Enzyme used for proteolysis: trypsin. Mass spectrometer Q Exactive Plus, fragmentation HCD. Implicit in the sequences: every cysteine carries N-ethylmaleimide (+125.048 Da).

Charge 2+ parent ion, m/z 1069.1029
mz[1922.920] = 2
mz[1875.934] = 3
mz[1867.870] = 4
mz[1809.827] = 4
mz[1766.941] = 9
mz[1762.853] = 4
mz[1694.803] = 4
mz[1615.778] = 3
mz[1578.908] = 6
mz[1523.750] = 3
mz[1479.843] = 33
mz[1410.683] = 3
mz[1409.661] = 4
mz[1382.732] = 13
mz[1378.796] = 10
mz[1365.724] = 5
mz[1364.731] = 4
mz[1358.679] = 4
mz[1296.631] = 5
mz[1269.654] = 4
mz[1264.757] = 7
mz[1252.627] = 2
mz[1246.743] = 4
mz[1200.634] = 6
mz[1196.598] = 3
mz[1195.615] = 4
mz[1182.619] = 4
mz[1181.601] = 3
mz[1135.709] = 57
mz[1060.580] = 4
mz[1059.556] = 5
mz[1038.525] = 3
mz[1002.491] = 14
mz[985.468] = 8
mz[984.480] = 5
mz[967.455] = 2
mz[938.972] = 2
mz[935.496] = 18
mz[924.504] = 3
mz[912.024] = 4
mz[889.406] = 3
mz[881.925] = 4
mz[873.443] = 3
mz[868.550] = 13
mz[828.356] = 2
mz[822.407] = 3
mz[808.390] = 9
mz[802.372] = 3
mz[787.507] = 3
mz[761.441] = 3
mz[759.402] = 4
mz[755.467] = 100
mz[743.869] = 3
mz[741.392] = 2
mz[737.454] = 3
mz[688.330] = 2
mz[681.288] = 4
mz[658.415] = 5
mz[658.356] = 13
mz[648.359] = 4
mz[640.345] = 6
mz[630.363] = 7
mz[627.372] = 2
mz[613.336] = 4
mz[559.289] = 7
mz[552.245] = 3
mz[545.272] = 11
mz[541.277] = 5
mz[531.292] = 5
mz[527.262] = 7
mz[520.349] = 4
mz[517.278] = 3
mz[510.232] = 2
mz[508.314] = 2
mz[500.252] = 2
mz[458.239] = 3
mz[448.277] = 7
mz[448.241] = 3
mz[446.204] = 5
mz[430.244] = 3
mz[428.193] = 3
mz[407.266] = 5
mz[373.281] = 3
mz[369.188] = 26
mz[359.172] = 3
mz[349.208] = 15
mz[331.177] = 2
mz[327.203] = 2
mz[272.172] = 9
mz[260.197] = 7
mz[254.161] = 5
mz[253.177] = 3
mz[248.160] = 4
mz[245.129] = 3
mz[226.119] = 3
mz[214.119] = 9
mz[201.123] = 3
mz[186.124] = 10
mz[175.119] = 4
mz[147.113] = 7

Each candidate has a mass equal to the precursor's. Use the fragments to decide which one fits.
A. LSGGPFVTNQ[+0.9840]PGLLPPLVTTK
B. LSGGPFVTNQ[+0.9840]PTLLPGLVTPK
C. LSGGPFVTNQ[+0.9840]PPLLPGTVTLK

The answer is A, LSGGPFVTNQ[+0.9840]PGLLPPLVTTK.

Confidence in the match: very strong
What each peak is: 755.467 is y7 | 1135.709 is y11 | 1479.843 is y14 | 349.208 is y3 | 1002.491 is b10 | 1382.732 is b14 | 868.550 is y8 | 658.356 is b7 | 1378.796 is y13 | 985.468 is b10-17 | 559.289 is b6 | 147.113 is y1 | 1264.757 is y12 | 448.277 is y4 | 630.363 is a7 | 640.345 is b7-18 | 1578.908 is y15 | 407.266 is int. PPLV | 984.480 is b10-18 | 658.415 is y6 | 1365.724 is b14-18+i | 541.277 is b6-18 | 531.292 is a6 | 248.160 is y2 | 1269.654 is b13 | 1364.731 is b14-18 | 912.024 is y17^2 | 1060.580 is prec-17^2 | 1246.743 is y12-18 | 759.402 is b8 | 359.172 is int. GGPF | 737.454 is y7-18 | 873.443 is b9 | 245.129 is int. PF | 201.123 is b2 | 688.330 is int. PFVTNQ[+0.9840] | 741.392 is b8-18 | 1252.627 is b13-17 | 508.314 is int. PPLVT